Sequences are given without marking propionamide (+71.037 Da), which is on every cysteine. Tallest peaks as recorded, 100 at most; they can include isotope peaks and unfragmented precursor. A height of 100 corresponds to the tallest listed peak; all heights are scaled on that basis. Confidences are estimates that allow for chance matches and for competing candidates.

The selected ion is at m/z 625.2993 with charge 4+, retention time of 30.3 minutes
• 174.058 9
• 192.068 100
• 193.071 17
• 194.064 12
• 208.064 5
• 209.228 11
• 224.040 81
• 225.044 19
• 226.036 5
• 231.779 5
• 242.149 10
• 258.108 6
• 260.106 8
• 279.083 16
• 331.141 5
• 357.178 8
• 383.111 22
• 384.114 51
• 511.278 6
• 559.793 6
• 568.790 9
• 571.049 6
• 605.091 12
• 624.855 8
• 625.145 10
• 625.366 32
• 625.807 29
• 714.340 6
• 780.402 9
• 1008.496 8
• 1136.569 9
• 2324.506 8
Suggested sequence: MQAGEIGEM[+15.9949]KDGVPEGTQLQAHR
Confidence: tentative, 60%
Could also be: something unlisted - tentative, 40%
Precursor neutral mass: 2497.168 Da
Annotation: b2 260.106, b3 331.141, y4 511.278, y10-H2O++ 559.793, y10++ 568.790, y10 1136.569

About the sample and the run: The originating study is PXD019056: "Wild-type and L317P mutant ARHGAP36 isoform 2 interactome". The origin of the sample is Mus musculus. Recorded for this sample: strain: NIH-3T3; material: fibroblast cells; treatment: retroviral transduction of ARHGAP36-LAP; time: 24 hours after transduction; medium: DMEM with 10% calf serum; extract: LAP tandem affinity purification (anti-GFP and S-protein beads), on-bead digest. Digestion of the proteins employed trypsin.